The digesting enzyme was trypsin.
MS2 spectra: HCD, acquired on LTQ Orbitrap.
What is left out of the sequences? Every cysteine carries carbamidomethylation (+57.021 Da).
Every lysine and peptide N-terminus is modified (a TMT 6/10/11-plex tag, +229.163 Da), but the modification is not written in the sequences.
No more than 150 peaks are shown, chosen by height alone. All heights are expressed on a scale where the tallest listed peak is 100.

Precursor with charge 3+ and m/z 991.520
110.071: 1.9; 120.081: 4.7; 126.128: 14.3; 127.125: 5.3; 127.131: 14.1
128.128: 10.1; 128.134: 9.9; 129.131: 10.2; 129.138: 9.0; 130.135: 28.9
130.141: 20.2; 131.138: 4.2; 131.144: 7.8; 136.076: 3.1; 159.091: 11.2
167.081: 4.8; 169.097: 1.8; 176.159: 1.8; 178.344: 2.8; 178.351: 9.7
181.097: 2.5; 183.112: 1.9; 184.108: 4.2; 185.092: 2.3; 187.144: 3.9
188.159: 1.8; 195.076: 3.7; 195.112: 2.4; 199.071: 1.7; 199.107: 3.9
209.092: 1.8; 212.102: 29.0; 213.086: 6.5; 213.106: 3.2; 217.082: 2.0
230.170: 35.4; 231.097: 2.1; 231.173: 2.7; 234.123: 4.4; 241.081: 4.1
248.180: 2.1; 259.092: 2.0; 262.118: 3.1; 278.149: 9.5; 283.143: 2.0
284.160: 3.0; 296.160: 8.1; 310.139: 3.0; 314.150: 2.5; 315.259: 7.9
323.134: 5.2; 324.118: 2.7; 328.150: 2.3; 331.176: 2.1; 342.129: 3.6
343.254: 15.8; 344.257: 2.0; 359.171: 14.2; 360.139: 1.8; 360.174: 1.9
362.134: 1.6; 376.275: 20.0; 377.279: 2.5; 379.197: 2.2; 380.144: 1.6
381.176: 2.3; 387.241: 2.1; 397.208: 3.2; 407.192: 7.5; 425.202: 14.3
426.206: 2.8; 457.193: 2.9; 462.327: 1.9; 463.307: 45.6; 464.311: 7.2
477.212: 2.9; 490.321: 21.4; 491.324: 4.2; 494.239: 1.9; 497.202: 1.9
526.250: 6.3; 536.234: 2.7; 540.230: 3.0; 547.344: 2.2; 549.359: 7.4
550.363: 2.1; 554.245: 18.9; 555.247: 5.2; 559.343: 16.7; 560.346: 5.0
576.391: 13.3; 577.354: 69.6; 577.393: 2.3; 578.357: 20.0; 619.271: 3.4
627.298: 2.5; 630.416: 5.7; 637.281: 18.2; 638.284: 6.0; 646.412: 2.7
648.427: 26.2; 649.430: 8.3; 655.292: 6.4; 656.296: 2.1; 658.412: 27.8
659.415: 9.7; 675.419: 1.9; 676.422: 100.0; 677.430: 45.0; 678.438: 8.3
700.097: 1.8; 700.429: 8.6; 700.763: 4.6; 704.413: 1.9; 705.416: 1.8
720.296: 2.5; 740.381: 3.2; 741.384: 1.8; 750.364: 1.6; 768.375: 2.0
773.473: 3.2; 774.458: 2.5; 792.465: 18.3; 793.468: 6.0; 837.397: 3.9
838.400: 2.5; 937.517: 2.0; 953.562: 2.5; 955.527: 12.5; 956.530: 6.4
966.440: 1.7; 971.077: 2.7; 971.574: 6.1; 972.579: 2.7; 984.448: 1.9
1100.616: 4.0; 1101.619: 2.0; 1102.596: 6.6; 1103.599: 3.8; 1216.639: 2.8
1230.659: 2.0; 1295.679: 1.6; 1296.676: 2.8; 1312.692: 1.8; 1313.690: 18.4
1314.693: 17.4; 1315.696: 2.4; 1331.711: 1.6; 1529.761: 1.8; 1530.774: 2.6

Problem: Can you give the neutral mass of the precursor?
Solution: M = (m/z − 1.00728) × 3 = 2971.538 Da.

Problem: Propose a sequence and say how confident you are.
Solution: IFSVPPTEETLSEPNFYDTISK
Confidence: 99%
Could also be: n/a

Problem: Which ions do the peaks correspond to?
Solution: 120.081: immonium F; 126.128: reporter; 127.125: reporter; 127.131: reporter; 128.128: reporter; 128.134: reporter; 129.131: reporter; 129.138: reporter; 130.135: reporter; 130.141: reporter; 131.138: reporter; 131.144: reporter; 136.076: immonium Y; 181.097: int. PT-H2O; 184.108: int. PN-CO; 195.112: int. PP; 199.071: int. SE-H2O; 199.107: int. PT; 212.102: int. PN; 213.086: int. TE-H2O; 213.106: int. PN M+1; 217.082: int. SE; 230.170: intact tag; 231.097: int. TE; 231.173: intact tag M+1; 234.123: int. NF-CO; 241.081: int. EE-H2O; 259.092: int. EE; 262.118: int. NF; 278.149: int. PPT-H2O; 284.160: int. SVP; 296.160: int. PPT; 310.139: int. PTE-H2O; 315.259: a1+; 328.150: int. PTE; 342.129: int. TEE-H2O; 343.254: b1+; 344.257: b1+ M+1; 359.171: int. PNF; 360.139: int. TEE; 360.174: int. PNF M+1; 362.134: int. YDT-H2O; 376.275: y1+; 377.279: y1+ M+1; 380.144: int. YDT; 425.202: int. PPTE; 426.206: int. PPTE M+1; 457.193: int. PTEE; 462.327: a2+; 463.307: y2+; 464.311: y2+ M+1; 490.321: b2+; 491.324: b2+ M+1; 549.359: a3+; 550.363: a3+ M+1; 554.245: int. PPTEE; 555.247: int. PPTEE M+1; 559.343: b3-H2O+; 560.346: b3-H2O+ M+1; 576.391: y3+; 577.354: b3+; 577.393: y3+ M+1; 578.357: b3+ M+1; 648.427: a4+; 649.430: a4+ M+1; 655.292: int. PPTEET; 656.296: int. PPTEET M+1; 658.412: b4-H2O+; 659.415: b4-H2O+ M+1; 676.422: b4+; 677.430: b4+ M+1; 678.438: b4+ M+2; 773.473: b5+; 774.458: y5-H2O+; 792.465: y5+; 793.468: y5+ M+1; 937.517: y6-H2O+; 953.562: b7-H2O+; 955.527: y6+; 956.530: y6+ M+1; 971.574: b7+; 972.579: b7+ M+1; 1100.616: b8+; 1101.619: b8+ M+1; 1102.596: y7+; 1103.599: y7+ M+1; 1216.639: y8+; 1295.679: y9-H2O+; 1296.676: y9-NH3+; 1312.692: b10-H2O+; 1313.690: y9+; 1314.693: y9+ M+1; 1315.696: y9+ M+2; 1529.761: y11+; 1530.774: y11+ M+1

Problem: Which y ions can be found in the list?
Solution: y1, y2, y3, y5, y6, y7, y8, y9 and y11.

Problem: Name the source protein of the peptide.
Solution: Small integral membrane protein 19 (SMIM19, Q96E16, Homo sapiens), residues 53 to 74.